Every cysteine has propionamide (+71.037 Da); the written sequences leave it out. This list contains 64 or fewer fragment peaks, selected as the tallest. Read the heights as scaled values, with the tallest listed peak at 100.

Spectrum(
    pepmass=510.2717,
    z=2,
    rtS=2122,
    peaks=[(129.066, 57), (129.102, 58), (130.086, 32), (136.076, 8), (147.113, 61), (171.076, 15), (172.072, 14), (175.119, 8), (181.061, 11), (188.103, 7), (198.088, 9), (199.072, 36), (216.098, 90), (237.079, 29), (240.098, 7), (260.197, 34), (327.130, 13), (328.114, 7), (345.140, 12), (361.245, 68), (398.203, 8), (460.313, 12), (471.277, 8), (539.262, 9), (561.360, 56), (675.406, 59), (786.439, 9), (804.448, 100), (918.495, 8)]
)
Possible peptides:
- TNENTVTLK (99%)
PTMs: none; Formula: C42H74N12O17; Monoisotopic mass: 1018.5295 Da; Share of listed intensity explained: 79%; Residues the ladder does not order: none
Assigned peaks:
y1-H2O+	129.102
y1-NH3+	130.086
y1+	147.113
a2+	188.103
b2-H2O+	198.088
b2-NH3+	199.072
b2+	216.098
y2+	260.197
b3-H2O+	327.130
b3-NH3+	328.114
b3+	345.140
y3+	361.245
y4+	460.313
y5+	561.360
y6+	675.406
y7-H2O+	786.439
y7+	804.448
y8+	918.495

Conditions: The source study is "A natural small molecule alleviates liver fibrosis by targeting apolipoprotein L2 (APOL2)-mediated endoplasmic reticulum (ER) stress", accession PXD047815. Organism: Homo sapiens. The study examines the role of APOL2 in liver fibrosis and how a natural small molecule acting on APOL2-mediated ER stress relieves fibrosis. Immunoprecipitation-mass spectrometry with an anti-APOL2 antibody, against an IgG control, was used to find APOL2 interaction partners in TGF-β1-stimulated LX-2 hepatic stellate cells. Digestion protease: trypsin. Instrument: Q Exactive, HCD.